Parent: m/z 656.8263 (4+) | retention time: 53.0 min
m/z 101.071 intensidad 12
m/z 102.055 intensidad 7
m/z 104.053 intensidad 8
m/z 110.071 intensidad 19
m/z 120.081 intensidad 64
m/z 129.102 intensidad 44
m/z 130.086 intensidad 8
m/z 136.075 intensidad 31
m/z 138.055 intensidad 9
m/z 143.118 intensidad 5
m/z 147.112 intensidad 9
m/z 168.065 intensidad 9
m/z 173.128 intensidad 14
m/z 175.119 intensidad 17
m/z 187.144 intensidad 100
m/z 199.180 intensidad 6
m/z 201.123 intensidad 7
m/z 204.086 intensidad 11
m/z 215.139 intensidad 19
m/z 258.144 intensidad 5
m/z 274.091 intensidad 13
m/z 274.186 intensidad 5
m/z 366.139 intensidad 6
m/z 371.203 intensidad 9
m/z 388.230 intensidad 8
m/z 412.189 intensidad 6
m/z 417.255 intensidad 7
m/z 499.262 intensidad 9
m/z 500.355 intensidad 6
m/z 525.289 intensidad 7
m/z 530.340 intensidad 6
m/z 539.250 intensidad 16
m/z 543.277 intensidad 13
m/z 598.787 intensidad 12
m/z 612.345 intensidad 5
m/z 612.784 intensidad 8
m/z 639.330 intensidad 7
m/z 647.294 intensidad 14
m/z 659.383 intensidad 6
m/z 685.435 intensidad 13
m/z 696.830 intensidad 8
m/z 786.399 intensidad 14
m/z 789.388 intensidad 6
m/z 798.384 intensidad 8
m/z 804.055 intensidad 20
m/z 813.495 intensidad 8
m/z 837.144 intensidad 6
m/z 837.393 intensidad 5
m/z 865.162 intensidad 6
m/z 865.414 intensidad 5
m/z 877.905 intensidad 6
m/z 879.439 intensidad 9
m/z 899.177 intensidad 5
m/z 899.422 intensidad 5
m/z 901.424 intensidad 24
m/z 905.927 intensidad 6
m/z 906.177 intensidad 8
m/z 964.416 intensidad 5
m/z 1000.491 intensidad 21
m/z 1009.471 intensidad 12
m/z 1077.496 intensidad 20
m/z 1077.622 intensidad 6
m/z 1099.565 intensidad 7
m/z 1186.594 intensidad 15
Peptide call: TILDDLRTED[Dehydrated]HFSVVDFNHNVR
Assignment confidence: 30%
Not ruled out: TILDDLRT[Dehydrated]EDHFSVVDFNHNVR (prob. 25%); TILDDLRTE[Dehydrated]DHFSVVDFNHNVR (prob. 15%); TILD[Dehydrated]DLRTEDHFSVVDFNHNVR (prob. 5%); none of these (prob. 25%)
Same sequence; the site is what is uncertain.
Measured neutral mass: 2623.276 Da
Peaks accounted for (first sequence):
imm(E): 102.055
imm(H): 110.071
imm(F): 120.081
y(1): 175.119
a(2): 187.144
b(2): 215.139
y(2): 274.186
y(3)-NH3: 371.203
y(3): 388.230
y(4): 525.289
y(5): 639.330
y(6): 786.399
y(20)^3+: 804.055
y(15)^2+: 899.422
y(7): 901.424
y(8): 1000.491
y(9): 1099.565
y(10): 1186.594

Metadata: The protein sample was treated with trypsin for digestion. Spectra were acquired on Q Exactive HF-X.